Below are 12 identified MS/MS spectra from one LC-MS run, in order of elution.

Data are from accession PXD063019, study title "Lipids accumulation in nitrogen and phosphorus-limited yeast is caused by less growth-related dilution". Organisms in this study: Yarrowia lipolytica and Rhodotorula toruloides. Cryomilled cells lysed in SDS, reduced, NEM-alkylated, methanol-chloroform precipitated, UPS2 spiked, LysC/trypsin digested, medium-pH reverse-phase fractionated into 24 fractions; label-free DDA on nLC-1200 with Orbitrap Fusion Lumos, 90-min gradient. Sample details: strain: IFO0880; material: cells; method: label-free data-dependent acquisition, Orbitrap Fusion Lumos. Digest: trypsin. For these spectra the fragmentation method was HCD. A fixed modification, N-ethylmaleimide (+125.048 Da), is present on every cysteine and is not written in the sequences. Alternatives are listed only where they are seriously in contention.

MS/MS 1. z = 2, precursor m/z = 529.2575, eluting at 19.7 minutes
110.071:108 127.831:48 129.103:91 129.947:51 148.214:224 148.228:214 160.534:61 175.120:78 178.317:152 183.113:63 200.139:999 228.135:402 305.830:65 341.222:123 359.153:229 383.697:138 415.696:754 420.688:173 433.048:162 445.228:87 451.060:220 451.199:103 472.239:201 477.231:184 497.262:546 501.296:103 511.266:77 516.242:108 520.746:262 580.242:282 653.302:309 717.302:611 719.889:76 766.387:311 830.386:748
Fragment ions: 175.120 y_1, 451.199 y_3, 580.242 y_4, 717.302 y_5, 359.153 y_5 2+, 830.386 y_6, 415.696 y_6 2+, 472.239 y_7 2+, 228.135 b_2, 341.222 b_3, 516.242 y_4-CH4SO, 653.302 y_5-CH4SO, 766.387 y_6-CH4SO, 383.697 y_6-CH4SO 2+, 200.139 a_2, 497.262 parent-CH4SO 2+, 520.746 parent-NH3 2+, 110.071 immonium H
Peptide: NILHEM[Oxidation]ER
Conf.: 99%
Bonds covered: 6 of 7

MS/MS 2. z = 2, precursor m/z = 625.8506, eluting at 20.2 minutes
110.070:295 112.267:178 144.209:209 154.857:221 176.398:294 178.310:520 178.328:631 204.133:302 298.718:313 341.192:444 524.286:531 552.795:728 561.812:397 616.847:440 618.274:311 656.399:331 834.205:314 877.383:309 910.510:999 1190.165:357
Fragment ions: 204.133 y_2, 341.192 y_3, 910.510 b_8, 524.286 b_9 2+, 552.795 b_10 2+, 616.847 parent-H2O 2+, 110.070 immonium H
Peptide: RDIAIQNVHGK
Conf.: 90%
Bonds covered: 3 of 10

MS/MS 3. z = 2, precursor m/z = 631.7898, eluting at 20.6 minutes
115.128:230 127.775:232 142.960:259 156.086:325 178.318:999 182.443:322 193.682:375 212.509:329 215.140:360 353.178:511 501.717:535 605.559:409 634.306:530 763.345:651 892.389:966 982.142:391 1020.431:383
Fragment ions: 634.306 y_6, 763.345 y_7, 892.389 y_8, 1020.431 y_9, 501.717 y_9-H2O 2+, 353.178 b_3-H2O, 215.140 a_2
Peptide: ELQEEEDATAK
Conf.: 90%
Bonds covered: 4 of 10

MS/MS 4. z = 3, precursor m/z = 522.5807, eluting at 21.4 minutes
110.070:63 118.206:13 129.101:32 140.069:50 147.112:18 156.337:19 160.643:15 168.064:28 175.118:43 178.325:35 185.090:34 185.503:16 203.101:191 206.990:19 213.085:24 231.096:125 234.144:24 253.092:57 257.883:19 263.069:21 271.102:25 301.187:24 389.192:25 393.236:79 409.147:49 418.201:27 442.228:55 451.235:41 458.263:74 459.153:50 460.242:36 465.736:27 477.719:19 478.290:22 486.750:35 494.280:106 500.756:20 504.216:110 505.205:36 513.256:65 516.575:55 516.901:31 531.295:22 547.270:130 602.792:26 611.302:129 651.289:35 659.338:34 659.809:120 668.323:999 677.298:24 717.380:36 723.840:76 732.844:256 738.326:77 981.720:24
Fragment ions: 175.118 y_1, 418.201 y_3, 531.295 y_4, 659.338 y_5, 465.736 y_7 2+, 547.270 y_8 2+, 611.302 y_9 2+, 668.323 y_10 2+, 732.844 y_11 2+, 231.096 b_2, 602.792 y_9-NH3 2+, 659.809 y_10-NH3 2+, 723.840 y_11-H2O 2+, 213.085 b_2-H2O, 203.101 a_2, 516.575 parent-H2O 3+, 516.901 parent-NH3 3+
Peptide: TENQYRDQLNER
Conf.: 99%
Bonds covered: 9 of 11

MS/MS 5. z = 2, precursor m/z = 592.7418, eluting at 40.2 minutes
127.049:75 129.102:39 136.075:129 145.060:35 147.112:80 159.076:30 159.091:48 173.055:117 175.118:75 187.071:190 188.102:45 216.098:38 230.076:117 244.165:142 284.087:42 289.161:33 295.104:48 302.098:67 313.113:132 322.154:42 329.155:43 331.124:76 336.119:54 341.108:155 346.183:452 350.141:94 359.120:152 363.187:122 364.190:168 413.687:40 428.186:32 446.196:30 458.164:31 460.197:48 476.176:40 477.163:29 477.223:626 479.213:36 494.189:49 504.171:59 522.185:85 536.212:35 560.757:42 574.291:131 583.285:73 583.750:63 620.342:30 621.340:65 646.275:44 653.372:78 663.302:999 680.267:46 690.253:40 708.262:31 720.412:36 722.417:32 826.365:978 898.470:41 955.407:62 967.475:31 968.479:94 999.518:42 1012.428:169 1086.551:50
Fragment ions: 175.118 y_1, 289.161 y_2, 346.183 y_3, 477.223 y_4, 663.302 y_5, 826.365 y_6, 413.687 y_6 2+, 955.407 y_7, 1012.428 y_8, 173.055 b_2, 230.076 b_3, 359.120 b_4, 522.185 b_5, 708.262 b_6, 329.155 y_3-NH3, 460.197 y_4-NH3, 646.275 y_5-NH3, 341.108 b_4-H2O, 504.171 b_5-H2O, 690.253 b_6-H2O, 145.060 a_2, 331.124 a_4, 494.189 a_5, 680.267 a_6, 159.076 int. GE-CO, 187.071 int. GE, 284.087 int. DGE-H2O, 302.098 int. DGE, 536.212 int. GEYW, 136.075 immonium Y, 159.091 immonium W
Peptide: GDGEYWMGNR
Conf.: 99%
Bonds covered: 8 of 9

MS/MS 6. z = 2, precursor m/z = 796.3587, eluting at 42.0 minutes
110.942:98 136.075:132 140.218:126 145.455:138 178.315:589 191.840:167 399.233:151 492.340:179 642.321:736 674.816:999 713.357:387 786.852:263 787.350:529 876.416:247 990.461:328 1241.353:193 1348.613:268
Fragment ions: 642.321 y_6, 713.357 y_7, 876.416 y_8, 990.461 y_9, 1348.613 y_12, 674.816 y_12 2+, 787.350 parent-H2O 2+, 136.075 immonium Y
Peptide: NEPNFNYAPGSPER
Conf.: 90%
Bonds covered: 5 of 13

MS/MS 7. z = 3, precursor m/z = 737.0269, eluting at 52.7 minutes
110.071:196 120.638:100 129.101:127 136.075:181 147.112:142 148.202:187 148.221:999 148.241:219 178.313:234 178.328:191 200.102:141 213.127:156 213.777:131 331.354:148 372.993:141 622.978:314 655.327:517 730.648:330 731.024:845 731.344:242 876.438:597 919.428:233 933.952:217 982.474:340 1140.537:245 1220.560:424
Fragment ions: 147.112 y_1, 876.438 y_7, 933.952 y_15 2+, 982.474 y_16 2+, 655.327 y_16 3+, 919.428 b_8, 1220.560 b_11, 129.101 y_1-H2O, 731.024 parent-H2O 3+, 731.344 parent-NH3 3+, 110.071 immonium H, 136.075 immonium Y
Peptide: SGTPHYYLTAEINMDRVNK
Conf.: 90%
Bonds covered: 6 of 18

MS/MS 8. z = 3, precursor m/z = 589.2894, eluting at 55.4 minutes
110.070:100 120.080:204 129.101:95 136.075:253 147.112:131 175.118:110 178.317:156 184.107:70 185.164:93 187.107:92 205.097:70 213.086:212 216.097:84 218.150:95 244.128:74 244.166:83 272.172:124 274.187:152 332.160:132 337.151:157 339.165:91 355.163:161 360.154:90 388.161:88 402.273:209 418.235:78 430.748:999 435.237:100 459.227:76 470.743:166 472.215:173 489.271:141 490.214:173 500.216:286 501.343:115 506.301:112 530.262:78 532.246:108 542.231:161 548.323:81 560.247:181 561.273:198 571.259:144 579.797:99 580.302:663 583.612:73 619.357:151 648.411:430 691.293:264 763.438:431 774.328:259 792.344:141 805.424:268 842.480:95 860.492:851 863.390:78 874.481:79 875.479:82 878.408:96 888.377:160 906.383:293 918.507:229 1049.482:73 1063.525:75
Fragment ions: 147.112 y_1, 218.150 y_2, 402.273 y_4, 501.343 y_5, 648.411 y_6, 763.438 y_7, 860.492 y_8, 430.748 y_8 2+, 388.161 b_3, 560.247 b_5, 691.293 b_6, 792.344 b_7, 906.383 b_8, 129.101 y_1-H2O, 842.480 y_8-H2O, 542.231 b_5-H2O, 774.328 b_7-H2O, 888.377 b_8-H2O, 583.612 parent-NH3 3+, 213.086 int. PD, 216.097 int. TN, 360.154 int. PDF, 459.227 int. PDFV, 530.262 int. PDFVA, 110.070 immonium H, 120.080 immonium F, 136.075 immonium Y
Peptide: YSHTAMTNPDFVALAK
Conf.: 99%
Bonds covered: 11 of 15

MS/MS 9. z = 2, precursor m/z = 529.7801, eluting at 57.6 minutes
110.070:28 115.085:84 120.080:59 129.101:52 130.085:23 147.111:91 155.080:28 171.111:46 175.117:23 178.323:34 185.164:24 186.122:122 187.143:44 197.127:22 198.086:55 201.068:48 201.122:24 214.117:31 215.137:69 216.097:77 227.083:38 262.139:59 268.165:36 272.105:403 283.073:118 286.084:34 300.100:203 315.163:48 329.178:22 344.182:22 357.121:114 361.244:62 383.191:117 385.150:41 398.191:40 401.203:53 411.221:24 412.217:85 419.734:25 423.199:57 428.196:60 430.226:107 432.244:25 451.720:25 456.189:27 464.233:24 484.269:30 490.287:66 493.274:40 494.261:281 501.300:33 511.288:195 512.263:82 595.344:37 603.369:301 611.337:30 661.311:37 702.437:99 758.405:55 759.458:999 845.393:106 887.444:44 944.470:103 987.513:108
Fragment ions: 147.111 y_1, 361.244 y_3, 490.287 y_4, 603.369 y_5, 702.437 y_6, 759.458 y_7, 987.513 y_8, 494.261 y_8 2+, 300.100 b_2, 357.121 b_3, 456.189 b_4, 129.101 y_1-H2O, 130.085 y_1-NH3, 272.105 a_2, 428.196 a_4, 187.143 int. TI-CO, 197.127 int. TI-H2O, 215.137 int. TI, 286.084 int. CG, 344.182 int. LET, 385.150 int. CGV
Peptide: ACGVLETIK
Conf.: 99%
Bonds covered: 7 of 8

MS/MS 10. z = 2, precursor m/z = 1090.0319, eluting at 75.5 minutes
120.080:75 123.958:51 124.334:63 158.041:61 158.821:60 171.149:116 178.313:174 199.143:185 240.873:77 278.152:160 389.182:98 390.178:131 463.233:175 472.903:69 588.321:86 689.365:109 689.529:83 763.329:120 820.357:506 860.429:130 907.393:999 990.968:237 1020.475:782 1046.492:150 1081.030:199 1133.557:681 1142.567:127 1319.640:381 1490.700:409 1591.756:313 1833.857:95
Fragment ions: 278.152 y_2, 463.233 y_4, 763.329 y_7, 820.357 y_8, 907.393 y_9, 1020.475 y_10, 1133.557 y_11, 1319.640 y_12, 1490.700 y_14, 1591.756 y_15, 1833.857 y_18, 990.968 y_19 2+, 199.143 b_2, 588.321 b_6, 689.365 b_7, 860.429 b_9, 1046.492 b_10, 389.182 y_3-NH3, 1142.567 b_11-NH3, 171.149 a_2, 1081.030 parent-H2O 2+, 390.178 int. FGGQ, 120.080 immonium F
Peptide: VVFGGQTGNWLLSGGQDGQMK
Conf.: 99%
Bonds covered: 12 of 20

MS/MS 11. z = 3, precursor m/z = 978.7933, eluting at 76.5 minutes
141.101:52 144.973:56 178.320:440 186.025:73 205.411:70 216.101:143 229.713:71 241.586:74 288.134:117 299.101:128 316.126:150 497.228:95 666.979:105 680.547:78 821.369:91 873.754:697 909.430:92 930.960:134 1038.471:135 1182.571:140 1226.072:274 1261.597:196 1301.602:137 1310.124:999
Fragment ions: 909.430 y_8, 1038.471 y_9, 930.960 y_16 2+, 1182.571 y_21 2+, 1226.072 y_22 2+, 1261.597 y_23 2+, 1310.124 y_24 2+, 873.754 y_24 3+, 316.126 b_2, 1301.602 y_24-NH3 2+, 288.134 a_2
Peptide: WEPASNGANFPHLYAQLEGENVESFK
Conf.: 90%
Bonds covered: 7 of 25

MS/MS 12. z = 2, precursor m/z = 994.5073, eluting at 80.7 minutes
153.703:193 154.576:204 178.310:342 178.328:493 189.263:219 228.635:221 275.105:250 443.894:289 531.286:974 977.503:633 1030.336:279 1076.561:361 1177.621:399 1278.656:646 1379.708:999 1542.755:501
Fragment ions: 531.286 y_5, 977.503 y_9, 1076.561 y_10, 1177.621 y_11, 1278.656 y_12, 1379.708 y_13, 1542.755 y_14
Peptide: FAGGLYTTTVEGFIPTTGR
Conf.: 90%
Bonds covered: 7 of 18